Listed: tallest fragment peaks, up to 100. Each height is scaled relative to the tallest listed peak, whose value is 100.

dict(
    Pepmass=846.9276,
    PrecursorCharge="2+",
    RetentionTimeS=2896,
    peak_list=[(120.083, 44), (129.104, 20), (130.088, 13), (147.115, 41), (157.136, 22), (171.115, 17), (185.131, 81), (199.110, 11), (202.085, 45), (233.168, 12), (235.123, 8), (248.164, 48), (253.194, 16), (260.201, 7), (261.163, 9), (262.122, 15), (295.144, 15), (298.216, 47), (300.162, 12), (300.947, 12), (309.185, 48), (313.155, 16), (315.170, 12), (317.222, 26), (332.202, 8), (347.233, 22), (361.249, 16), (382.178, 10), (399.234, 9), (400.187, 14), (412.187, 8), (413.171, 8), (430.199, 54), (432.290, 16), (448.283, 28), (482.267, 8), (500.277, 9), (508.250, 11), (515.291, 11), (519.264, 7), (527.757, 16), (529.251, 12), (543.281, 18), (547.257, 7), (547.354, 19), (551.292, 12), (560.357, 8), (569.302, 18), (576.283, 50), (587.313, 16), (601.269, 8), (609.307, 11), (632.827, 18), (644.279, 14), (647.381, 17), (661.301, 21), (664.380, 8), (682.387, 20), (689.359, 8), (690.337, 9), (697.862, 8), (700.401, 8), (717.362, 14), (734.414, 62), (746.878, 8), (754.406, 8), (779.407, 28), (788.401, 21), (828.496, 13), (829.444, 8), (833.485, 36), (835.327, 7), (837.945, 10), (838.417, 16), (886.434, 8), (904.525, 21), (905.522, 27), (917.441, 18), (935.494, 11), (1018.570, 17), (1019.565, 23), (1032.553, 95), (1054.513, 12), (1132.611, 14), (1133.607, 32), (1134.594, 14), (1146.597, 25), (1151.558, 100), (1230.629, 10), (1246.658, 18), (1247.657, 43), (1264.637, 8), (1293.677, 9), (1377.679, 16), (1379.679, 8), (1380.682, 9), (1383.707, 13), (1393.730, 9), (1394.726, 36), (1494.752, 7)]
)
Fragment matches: 147.115 -> y1; 508.250 -> y4; 779.407 -> y7; 935.494 -> y9; 1032.553 -> y10; 1146.597 -> y11; 1293.677 -> y12; 1494.752 -> y14; 199.110 -> b2; 313.155 -> b3; 400.187 -> b4; 547.257 -> b5; 661.301 -> b6; 129.104 -> y1-H2O; 130.088 -> y1-NH3; 295.144 -> b3-H2O; 382.178 -> b4-H2O; 529.251 -> b5-H2O; 644.279 -> b6-NH3; 171.115 -> a2; 519.264 -> a5; 838.417 -> precursor-NH3(2+); 120.083 -> immonium F
Proposed peptides:
1) PTNSFNPGVGLTTMEK | 99%
Mods: none
Molecular formula: C73H117N19O25S
Error: +12.9 ppm
Matched intensity: 23%
Stretches of unproven order: P1-T2, G8-V9, G10-T12, T13-E15

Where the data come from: Sample conditions: material: bacterial cells; medium: meat simulation medium; time: exponential growth phase. Proteins were digested with trypsin. Fragmentation: HCD; instrument: Q Exactive HF-X.